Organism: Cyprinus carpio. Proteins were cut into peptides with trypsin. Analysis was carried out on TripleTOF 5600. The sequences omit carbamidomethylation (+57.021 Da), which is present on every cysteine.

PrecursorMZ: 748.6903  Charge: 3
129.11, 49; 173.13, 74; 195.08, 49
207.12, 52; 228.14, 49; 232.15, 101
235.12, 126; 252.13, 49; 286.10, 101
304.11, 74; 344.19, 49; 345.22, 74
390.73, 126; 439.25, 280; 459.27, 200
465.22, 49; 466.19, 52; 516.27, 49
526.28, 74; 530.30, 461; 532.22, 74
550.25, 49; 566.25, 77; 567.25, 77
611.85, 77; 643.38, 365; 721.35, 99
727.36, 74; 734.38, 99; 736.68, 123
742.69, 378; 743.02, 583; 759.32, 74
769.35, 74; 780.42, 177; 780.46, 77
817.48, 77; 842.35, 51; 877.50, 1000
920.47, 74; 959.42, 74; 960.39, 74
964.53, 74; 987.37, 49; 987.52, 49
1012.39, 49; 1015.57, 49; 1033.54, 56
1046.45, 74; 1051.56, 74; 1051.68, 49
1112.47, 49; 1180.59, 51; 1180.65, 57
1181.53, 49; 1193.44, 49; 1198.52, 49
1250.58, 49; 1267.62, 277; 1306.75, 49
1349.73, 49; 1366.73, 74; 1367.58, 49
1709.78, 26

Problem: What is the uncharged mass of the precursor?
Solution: 2243.049 Da, where the mass equals 3 times (m/z − 1.00728).

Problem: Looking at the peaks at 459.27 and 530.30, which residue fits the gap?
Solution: The peaks are 71.03 apart, matching alanine (A) with residue mass 71.04.

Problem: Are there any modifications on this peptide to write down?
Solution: Yes, this peptide has oxidation on M2.

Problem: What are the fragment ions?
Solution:
345.22: y3 +IGR
459.27: y4 +N
530.30: y5 +A
643.38: y6 +I
390.73: y7++ +H
877.50: y8 +P
439.25: y8++
964.53: y9 +S
1051.56: y10 +S
526.28: y10++
1180.59: y11 +E
1267.62: y12 +S
1366.73: y13 +V
734.38: y14++ +T
920.47: y17++ +KDE
1367.58: b12
1033.54: y10-H2O
959.42: b8-H2O
960.39: b8-NH3
1046.45: b9-H2O
727.36: precursor-CH4SO+++
742.69: precursor-H2O+++
743.02: precursor-NH3+++
228.14: int(NI)

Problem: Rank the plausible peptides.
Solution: QM(ox)EKDETVSESSPHIANIGR (0.99)

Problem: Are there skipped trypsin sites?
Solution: Yes; the enzyme missed 1, after K4.

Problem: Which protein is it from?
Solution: F-actin-capping protein subunit beta (A0A8C1UQW9), residues 222 to 241; number of other genes with the same peptide: 17.